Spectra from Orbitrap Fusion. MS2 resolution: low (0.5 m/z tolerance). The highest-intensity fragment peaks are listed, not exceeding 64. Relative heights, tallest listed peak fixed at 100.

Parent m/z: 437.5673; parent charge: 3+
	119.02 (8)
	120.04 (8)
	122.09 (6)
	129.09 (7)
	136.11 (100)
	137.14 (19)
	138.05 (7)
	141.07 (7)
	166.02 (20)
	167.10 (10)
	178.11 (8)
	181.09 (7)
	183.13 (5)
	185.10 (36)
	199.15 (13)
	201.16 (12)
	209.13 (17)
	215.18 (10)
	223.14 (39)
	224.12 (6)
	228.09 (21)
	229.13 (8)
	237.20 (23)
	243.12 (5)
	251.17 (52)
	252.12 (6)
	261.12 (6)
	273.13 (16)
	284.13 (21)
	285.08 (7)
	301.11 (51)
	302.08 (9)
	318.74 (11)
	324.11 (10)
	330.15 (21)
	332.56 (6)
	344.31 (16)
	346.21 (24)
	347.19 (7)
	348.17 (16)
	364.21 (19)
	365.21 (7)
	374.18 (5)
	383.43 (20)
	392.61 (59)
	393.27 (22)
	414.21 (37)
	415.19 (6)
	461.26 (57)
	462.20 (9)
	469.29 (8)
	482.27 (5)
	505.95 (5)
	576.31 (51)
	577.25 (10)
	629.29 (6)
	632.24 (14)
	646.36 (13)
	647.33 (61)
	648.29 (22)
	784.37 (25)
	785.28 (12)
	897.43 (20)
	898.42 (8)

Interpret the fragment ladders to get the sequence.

Neutral mass 1309.680 Da (precursor m/z 437.5673, 3+).

The y series is read from the C-terminus and starts from water plus a proton (19.018):
y? 185.10: +166.08 = a gap, left open
y? 348.17: +163.07 = Y
y? 461.26: +113.09 = L/I
y? 576.31: +115.05 = D
y? 647.33: +71.02 = A
y? 784.37: +137.04 = H
y? 897.43: +113.06 = L/I
Step from the last y ion to MH+: 413.26 = a gap, left open

We read the b series from the N-terminus, starting from a proton (1.007):
b2 301.11: +300.10 = a gap, perhaps H + Y, or N + W
b3 414.21: +113.10 = L/I

Result: <gap 300.10>LLHADLY<gap 166.08>, incomplete where a mass is shown. Leu and Ile weigh the same, so both are written L.

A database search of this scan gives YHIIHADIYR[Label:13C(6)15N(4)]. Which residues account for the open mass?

The gap of 300.10 is YH, calculated 300.122.
The gap of 166.08 is R[Label:13C(6)15N(4)], calculated 166.109.
Calculated mass 1309.681 Da; observed 1309.680 Da.

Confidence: 0.99
Peak annotations: 136.11 (imm. Y), 185.10 (y1), 273.13 (a2), 284.13 (b7+++ or b2-NH3), 301.11 (b2), 324.11 (y5++), 330.15 (y2-H2O), 348.17 (y2), 392.61 (y6++), 414.21 (b3), 415.19 (b3 iso1), 461.26 (y3), 462.20 (y3 iso1), 482.27 (b8++), 505.95 (y8++), 576.31 (y4), 577.25 (y4 iso1), 629.29 (y5-H2O), 646.36 (b5-H2O), 647.33 (y5), 648.29 (y5 iso1), 784.37 (y6), 785.28 (y6 iso1), 897.43 (y7), 898.42 (y7 iso1)